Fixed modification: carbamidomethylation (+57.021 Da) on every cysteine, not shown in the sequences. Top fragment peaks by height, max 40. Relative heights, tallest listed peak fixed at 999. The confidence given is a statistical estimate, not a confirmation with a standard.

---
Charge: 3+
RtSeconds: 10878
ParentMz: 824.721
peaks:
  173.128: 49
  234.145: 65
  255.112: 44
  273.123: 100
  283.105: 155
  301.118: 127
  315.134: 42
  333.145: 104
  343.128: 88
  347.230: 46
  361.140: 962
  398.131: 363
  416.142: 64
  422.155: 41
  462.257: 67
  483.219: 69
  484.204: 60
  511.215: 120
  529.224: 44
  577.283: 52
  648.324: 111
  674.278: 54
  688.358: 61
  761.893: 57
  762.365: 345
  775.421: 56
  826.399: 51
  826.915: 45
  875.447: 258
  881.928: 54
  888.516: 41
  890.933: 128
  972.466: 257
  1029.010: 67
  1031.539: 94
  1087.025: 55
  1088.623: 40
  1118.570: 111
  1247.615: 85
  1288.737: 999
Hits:
1. EGNDLYEEFKESGVINADDLSK, very high
Formula: C106H162N26O42; Bond coverage: 16 of 21; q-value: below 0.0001; Observed mass: 2471.141 Da; Residues the ladder does not order: E1-N3, G13-V14, S21-K22
Fragment ions: 234.145: y2 | 283.105: b3-H2O | 301.118: b3 | 347.230: y3 | 398.131: b4-H2O | 416.142: b4 | 422.155: int YEE | 462.257: y4 | 511.215: b5-H2O | 529.224: b5 | 577.283: y5 | 648.324: y6 | 674.278: b6-H2O | 688.358: y13(2+) | 761.893: y14(2+) | 762.365: y7 | 875.447: y8 | 881.928: y16-H2O(2+) | 890.933: y16(2+) | 972.466: y17(2+) | 1029.010: y18(2+) | 1031.539: y10 | 1118.570: y11 | 1247.615: y12

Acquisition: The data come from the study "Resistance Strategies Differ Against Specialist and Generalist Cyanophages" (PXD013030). Experimental condition: organism: Synechococcus; treatment: cyanophage infection. For digestion, trypsin was used. The instrument was Q Exactive, and the fragmentation method was HCD.